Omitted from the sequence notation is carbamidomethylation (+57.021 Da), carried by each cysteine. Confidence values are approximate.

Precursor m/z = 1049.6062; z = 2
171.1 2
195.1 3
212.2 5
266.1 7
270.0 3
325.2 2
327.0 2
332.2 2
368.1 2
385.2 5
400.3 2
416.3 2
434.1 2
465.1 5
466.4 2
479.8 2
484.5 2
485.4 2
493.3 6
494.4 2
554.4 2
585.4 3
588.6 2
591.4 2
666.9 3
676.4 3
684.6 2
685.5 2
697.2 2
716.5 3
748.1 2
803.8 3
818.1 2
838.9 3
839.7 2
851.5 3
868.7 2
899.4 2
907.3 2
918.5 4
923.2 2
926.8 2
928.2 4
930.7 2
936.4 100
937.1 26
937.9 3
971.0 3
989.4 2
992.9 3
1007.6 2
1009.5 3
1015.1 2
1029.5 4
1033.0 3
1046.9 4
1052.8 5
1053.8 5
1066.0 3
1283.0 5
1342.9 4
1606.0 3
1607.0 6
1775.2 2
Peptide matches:
#1 GGLPPAPAGVTQPSLAVTVPLR	very high, 99%
Mods: none
Calculated monoisotopic mass: 2097.1946 Da
Bonds covered: 12 of 21
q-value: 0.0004
Measured neutral mass: 2097.198 Da
Order not fixed by the main ion series: P7-T11, P13-S14, L15-A16, P20-R22
Matched peaks: 325.2 b4 | 385.2 y3 | 466.4 y4-H2O | 484.5 y4 | 493.3 b6 | 494.4 b6 13C | 585.4 y5 | 684.6 y6 | 803.8 y16²⁺ | 838.9 y17²⁺ | 851.5 y8-NH3 | 868.7 y8 | 918.5 b11 | 936.4 y19²⁺ | 992.9 y20²⁺ | 1029.5 b12-NH3 | 1052.8 y10 | 1606.0 y16

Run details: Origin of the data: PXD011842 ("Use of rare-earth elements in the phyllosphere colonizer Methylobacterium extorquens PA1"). The origin of the sample is Methylorubrum extorquens PA1. The peptides result from digestion with trypsin. Instrument: Orbitrap Fusion, HCD. Low-resolution MS/MS; allow 0.5 m/z on fragment masses.